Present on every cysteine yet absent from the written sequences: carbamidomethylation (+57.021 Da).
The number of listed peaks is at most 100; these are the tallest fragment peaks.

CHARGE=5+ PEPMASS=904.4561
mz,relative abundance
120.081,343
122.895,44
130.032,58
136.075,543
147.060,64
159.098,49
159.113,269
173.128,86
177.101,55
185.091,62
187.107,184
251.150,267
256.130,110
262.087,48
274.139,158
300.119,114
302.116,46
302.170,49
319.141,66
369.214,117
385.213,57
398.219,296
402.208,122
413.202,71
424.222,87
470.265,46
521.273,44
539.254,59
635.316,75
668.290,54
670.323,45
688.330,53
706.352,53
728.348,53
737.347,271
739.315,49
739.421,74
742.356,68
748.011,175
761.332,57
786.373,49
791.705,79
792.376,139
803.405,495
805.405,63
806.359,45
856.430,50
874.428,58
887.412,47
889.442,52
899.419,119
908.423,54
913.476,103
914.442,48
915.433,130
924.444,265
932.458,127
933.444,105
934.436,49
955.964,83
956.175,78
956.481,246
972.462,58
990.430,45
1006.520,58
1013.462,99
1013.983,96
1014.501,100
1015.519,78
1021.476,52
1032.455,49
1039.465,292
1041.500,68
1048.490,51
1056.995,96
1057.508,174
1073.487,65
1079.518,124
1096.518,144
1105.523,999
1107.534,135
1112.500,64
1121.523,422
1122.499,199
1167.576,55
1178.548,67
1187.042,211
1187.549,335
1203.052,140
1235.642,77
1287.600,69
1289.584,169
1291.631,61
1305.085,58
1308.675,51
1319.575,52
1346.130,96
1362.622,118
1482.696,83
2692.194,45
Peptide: IHFPLATYAPVISAEKAYHEQLTVAEITNACFEPANQM[Oxidation]VK (weak, 60%)
Peak identities: 120.081 [immonium F], 136.075 [immonium Y], 251.150 [b2+], 398.219 [b3+], 402.208 [y7++], 521.273 [y4+], 635.316 [y5+], 706.352 [y6+], 786.373 [y7-NH3+], 803.405 [y7+], 914.442 [y8-H2O+], 915.433 [y8-NH3+], 932.458 [y8+], 1015.519 [y9-CH4SO+], 1079.518 [y9+], 1346.130 [y23-H2O++], 2692.194 [y23-NH3+]

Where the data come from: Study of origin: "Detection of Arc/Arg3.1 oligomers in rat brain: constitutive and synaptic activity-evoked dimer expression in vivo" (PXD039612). This one is from Rattus norvegicus. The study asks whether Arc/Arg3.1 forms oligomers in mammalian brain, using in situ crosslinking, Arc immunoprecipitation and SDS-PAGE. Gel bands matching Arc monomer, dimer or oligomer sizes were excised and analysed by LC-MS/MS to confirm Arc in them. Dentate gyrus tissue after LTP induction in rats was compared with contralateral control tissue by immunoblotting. Proteolytic enzyme: trypsin. How were the spectra acquired? On Orbitrap Exploris 480, using HCD.